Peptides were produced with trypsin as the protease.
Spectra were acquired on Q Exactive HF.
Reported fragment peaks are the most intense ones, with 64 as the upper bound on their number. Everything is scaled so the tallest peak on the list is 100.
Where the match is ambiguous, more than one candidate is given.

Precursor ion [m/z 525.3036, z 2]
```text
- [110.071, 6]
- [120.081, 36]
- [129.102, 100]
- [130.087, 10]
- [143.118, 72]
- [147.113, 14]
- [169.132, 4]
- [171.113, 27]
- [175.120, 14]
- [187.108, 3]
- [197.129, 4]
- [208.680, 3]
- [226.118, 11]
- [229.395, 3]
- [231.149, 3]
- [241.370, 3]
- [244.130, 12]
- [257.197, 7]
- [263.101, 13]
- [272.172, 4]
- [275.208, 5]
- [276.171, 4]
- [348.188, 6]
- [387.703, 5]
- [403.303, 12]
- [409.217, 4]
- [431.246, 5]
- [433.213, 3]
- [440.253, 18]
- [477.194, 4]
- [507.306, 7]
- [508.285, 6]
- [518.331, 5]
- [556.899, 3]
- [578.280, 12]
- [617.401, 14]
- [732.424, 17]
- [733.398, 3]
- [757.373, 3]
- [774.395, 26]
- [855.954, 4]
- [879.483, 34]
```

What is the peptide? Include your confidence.
AVFDVDKKK (secure)

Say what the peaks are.
F immonium at 120.08 | y1-H2O+ at 129.10 | y1-NH3+ at 130.09 | a2+ at 143.12 | y1+ at 147.11 | b2+ at 171.11 | int DK at 244.13 | y2-H2O+ at 257.20 | int FD at 263.10 | y2+ at 275.21 | y3+ at 403.30 | y7-H2O++ at 431.25 | b4+ at 433.21 | y7++ at 440.25 | y4+ at 518.33 | y5+ at 617.40 | y6+ at 732.42 | y7+ at 879.48